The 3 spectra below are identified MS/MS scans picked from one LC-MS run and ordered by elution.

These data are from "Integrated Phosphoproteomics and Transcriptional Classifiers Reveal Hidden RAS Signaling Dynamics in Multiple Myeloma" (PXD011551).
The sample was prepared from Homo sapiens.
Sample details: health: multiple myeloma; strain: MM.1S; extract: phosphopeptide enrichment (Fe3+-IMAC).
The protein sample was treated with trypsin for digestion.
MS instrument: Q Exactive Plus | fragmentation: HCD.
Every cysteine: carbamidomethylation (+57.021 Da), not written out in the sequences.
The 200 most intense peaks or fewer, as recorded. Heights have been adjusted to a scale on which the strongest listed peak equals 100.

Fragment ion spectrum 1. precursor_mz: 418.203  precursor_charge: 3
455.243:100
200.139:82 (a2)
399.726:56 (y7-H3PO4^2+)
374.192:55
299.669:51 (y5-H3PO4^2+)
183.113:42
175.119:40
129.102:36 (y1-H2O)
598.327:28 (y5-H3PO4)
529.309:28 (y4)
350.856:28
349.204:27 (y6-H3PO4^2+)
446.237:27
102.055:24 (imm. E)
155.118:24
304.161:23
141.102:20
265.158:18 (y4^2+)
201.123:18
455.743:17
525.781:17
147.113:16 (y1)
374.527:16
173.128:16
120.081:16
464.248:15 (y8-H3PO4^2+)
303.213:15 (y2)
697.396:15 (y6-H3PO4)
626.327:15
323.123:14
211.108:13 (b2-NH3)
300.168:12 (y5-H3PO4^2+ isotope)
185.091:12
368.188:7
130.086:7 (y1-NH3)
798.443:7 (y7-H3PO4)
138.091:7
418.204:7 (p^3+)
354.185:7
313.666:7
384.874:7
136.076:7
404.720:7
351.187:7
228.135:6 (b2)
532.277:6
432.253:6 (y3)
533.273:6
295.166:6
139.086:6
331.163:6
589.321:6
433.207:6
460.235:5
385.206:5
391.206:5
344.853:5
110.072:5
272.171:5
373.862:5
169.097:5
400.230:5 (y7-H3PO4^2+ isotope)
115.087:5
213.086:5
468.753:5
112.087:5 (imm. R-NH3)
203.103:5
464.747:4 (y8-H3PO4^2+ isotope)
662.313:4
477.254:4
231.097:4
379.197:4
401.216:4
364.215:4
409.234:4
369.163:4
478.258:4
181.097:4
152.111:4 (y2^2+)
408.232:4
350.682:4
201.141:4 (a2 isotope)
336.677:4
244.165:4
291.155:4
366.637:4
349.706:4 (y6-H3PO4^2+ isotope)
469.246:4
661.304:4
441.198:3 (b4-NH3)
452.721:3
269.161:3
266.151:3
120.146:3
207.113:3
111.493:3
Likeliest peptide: NLETVS[Phospho]PERK
Confidence: confident
Formula: C49H86N15O21P
Protein match: Nuclear protein MDM1 (MDM1, Q8TC05)
Residues: 258-267
Order not fixed by the main ion series: N1-L2, E3-S6

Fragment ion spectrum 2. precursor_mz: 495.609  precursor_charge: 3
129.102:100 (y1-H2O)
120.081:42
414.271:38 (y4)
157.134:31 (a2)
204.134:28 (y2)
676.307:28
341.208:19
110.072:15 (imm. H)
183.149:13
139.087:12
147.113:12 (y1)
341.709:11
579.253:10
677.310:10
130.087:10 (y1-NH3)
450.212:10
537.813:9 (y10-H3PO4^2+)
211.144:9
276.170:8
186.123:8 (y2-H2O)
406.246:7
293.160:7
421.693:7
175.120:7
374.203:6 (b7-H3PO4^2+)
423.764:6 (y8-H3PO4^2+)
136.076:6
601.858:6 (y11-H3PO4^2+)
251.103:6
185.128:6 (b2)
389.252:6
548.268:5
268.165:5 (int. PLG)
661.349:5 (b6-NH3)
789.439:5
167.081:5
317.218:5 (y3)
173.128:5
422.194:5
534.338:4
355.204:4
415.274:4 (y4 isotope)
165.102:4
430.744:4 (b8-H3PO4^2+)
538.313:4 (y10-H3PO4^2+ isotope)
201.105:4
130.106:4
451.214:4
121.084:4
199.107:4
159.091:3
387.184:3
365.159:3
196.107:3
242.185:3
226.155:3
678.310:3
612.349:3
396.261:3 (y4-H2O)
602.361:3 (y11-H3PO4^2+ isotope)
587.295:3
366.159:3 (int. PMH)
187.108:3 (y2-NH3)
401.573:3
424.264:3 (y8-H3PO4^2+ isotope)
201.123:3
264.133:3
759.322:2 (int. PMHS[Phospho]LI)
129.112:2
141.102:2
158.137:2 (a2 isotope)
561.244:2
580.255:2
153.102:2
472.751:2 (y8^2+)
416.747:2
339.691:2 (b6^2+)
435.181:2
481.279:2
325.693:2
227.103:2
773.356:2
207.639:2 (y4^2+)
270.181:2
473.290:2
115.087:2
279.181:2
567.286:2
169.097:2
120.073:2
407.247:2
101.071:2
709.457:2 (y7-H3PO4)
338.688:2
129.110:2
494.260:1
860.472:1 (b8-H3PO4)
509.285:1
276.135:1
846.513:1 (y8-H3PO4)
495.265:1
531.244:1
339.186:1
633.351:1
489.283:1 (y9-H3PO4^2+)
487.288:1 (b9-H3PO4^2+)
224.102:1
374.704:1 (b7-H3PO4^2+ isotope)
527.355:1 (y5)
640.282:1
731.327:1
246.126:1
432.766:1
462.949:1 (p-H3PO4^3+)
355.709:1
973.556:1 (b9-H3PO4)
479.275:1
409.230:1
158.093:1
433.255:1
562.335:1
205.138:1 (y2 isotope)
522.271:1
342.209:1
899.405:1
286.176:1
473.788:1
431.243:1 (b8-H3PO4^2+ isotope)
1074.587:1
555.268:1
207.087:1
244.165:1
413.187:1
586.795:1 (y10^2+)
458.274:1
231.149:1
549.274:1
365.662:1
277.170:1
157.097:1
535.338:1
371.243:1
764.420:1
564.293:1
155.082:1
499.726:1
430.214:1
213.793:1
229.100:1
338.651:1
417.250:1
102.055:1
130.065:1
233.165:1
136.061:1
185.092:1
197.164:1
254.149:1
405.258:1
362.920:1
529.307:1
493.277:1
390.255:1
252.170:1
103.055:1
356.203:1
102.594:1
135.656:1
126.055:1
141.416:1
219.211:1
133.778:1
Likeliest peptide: ALKPMHS[Phospho]LIPLGK
Confidence: confident
Formula: C65H114N17O18PS
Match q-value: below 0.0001
Protein match: Lipopolysaccharide-responsive and beige-like anchor protein (LRBA, P50851)
Residues: 1471-1483
Order not fixed by the main ion series: A1-L2, P4-M5, S7-L8

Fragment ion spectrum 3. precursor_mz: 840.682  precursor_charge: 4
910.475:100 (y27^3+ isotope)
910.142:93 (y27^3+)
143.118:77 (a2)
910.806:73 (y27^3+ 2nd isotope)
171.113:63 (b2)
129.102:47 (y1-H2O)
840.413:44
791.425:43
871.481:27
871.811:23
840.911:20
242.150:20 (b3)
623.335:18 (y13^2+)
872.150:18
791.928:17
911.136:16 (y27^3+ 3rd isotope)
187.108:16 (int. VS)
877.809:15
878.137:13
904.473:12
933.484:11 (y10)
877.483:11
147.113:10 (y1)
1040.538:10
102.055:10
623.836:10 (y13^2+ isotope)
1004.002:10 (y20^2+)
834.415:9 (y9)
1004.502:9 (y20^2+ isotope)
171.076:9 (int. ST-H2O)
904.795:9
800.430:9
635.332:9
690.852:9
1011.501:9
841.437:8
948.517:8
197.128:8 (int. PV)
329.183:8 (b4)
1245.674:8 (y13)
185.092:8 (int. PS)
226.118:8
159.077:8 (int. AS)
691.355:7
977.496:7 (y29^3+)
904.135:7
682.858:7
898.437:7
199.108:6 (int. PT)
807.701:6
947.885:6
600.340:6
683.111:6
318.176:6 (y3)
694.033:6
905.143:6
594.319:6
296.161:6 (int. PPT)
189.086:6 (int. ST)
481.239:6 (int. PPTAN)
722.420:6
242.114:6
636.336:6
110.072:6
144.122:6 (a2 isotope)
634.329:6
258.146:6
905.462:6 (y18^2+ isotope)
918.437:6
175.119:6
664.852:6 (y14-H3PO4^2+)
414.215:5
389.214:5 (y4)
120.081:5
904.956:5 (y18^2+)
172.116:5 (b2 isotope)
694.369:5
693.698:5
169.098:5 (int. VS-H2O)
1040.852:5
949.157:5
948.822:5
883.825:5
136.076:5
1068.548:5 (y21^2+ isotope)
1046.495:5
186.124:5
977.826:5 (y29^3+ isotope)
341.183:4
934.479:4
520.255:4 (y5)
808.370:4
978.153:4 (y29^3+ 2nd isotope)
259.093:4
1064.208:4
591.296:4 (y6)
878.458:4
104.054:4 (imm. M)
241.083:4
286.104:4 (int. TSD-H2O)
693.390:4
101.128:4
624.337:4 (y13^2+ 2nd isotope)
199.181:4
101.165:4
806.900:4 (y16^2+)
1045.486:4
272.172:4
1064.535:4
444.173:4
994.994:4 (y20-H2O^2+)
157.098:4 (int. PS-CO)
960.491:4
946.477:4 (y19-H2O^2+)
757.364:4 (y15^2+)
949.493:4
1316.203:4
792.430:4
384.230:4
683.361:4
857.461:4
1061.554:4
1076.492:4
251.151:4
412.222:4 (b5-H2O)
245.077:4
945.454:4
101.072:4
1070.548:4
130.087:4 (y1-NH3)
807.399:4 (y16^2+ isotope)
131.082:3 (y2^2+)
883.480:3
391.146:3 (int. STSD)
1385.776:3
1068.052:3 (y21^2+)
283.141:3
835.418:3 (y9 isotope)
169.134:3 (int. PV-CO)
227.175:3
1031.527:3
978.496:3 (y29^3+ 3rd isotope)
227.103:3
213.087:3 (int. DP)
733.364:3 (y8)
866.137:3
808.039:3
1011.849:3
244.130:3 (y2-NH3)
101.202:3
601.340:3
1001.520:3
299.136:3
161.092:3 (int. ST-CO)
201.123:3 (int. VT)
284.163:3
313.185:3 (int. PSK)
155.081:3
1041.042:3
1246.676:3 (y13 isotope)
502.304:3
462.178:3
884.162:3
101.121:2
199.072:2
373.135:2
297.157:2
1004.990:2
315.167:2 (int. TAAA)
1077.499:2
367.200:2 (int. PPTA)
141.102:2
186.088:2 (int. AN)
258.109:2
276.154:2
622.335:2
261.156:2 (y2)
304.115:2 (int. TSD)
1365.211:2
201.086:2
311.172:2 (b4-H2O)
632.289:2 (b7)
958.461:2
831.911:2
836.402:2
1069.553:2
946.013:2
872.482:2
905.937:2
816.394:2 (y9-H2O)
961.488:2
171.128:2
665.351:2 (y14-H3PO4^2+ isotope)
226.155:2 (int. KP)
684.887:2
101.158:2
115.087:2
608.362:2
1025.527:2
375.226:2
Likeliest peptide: GIASTSDPPTANIKPTPVVST[Phospho]PSKVTAAAMAGNK
Confidence: fairly confident
Not ruled out: GIASTSDPPTANIKPTPVVS[Phospho]TPSKVTAAAMAGNK - doubtful
Formula: C141H240N39O51PS
Protein match: Nucleoprotein TPR (TPR, P12270)
Residues: 1657-1690
Order not fixed by the main ion series: G1-I2, S6-D7, P8-I13, P15-T16, P17-V18, S20-T21, P22-K24